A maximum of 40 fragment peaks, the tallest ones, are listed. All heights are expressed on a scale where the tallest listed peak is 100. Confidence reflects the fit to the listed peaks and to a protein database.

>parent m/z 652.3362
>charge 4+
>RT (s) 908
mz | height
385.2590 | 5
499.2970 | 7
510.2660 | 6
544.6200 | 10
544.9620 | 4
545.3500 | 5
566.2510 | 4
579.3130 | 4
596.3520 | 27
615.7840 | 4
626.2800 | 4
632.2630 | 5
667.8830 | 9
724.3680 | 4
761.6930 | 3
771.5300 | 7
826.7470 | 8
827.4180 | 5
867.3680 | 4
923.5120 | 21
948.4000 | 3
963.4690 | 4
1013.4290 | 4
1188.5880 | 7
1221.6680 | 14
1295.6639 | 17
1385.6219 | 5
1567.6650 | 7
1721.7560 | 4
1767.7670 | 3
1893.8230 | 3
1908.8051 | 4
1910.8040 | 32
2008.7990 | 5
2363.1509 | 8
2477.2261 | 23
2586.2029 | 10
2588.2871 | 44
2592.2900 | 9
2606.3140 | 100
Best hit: KPVDEYKDC(+57.02)HLAQVPSH(+57.02)TVVAR 40%
Matched peaks: y14^3 = 544.6200; y5 = 545.3500; y12^2 = 667.8830; y21^3 = 826.7470; y8 = 923.5120; y11 = 1221.6680; y20-H2O = 2363.1509; p = 2606.3140

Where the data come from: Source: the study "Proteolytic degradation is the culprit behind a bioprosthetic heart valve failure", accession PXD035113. Sample species: Homo sapiens. Enzymatic digestion was performed using trypsin. Measurements were performed with maXis as the instrument.